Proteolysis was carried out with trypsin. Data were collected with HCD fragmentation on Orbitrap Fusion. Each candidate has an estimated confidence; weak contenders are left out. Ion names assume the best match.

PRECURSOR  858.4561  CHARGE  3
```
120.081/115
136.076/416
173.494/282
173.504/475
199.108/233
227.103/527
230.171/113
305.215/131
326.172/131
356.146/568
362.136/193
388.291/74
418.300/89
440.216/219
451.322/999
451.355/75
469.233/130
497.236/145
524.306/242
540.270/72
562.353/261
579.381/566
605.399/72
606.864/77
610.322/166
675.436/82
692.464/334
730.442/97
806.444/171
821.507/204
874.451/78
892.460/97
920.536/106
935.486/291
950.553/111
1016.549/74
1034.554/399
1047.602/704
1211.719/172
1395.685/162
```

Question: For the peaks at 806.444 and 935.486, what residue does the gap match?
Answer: The spacing of 129.042 matches glutamate (E), whose residue mass is 129.043.

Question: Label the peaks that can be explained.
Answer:
  451.322 y1 +K[TMTpro]
  579.381 y2 +Q
  692.464 y3 +L
  821.507 y4 +E
  950.553 y5 +E
  1047.602 y6 +P
  524.306 y6^2
  610.322 b7
  806.444 b9 +PV
  935.486 b10 +E
  1034.554 b11 +V
  562.353 y2-17
  675.436 y3-17
  1016.549 b11-18
  1395.685 b14-18
  199.108 internal PE-28
  227.103 internal PE
  326.172 internal LDP
  356.146 internal PEE
  440.216 internal PGGLD
  469.233 internal LPEE
  136.076 immonium Y
  305.215 whole tag

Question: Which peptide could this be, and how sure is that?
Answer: LGPGGLDPVEVYESLPEELQK[TMTpro] [99%]

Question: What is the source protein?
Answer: Hsp90 co-chaperone Cdc37 (Cdc37, Q61081), residues 288 to 308.

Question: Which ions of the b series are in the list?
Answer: b7, b9, b10 and b11.